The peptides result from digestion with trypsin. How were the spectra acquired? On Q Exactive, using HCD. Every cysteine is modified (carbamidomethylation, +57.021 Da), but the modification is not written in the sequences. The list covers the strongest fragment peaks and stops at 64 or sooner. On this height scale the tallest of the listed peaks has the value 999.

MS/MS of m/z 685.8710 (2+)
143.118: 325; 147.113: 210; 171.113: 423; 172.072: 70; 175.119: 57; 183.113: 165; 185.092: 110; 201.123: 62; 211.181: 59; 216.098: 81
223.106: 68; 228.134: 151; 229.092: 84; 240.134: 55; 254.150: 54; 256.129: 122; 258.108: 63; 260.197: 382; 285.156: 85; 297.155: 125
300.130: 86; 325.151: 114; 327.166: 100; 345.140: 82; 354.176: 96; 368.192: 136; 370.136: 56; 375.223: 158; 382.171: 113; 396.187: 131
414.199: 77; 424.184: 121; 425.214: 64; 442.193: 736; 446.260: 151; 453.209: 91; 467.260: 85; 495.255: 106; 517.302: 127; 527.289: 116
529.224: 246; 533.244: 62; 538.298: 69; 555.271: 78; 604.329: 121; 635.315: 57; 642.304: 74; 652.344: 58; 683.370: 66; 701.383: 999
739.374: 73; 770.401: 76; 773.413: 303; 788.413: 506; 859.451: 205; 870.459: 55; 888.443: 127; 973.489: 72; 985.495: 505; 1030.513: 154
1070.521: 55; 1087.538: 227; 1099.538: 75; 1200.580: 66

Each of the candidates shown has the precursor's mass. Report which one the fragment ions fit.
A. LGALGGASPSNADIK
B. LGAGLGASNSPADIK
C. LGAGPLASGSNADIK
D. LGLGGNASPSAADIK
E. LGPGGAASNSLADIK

LGLGGNASPSAADIK, option D. Count of matched b and y ions: 5 for A, 5 for B, 5 for C, 13 for D and 5 for E.

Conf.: strong
Peak identities: 143.118 -> a2+, 147.113 -> y1+, 171.113 -> b2+, 172.072 -> int GN, 185.092 -> int SP, 228.134 -> int GLG, 229.092 -> int GGN, 256.129 -> int ASP, 258.108 -> int AAD, 260.197 -> y2+, 285.156 -> int GLGG, 300.130 -> int GGNA, 327.166 -> int PSAA, 345.140 -> int SAAD, 375.223 -> y3+, 442.193 -> int PSAAD, 446.260 -> y4+, 495.255 -> b6-NH3+, 517.302 -> y5+, 604.329 -> y6+, 652.344 -> b8-H2O+, 683.370 -> y7-H2O+, 701.383 -> y7+, 770.401 -> y8-H2O+, 788.413 -> y8+, 859.451 -> y9+, 973.489 -> y10+, 1030.513 -> y11+, 1087.538 -> y12+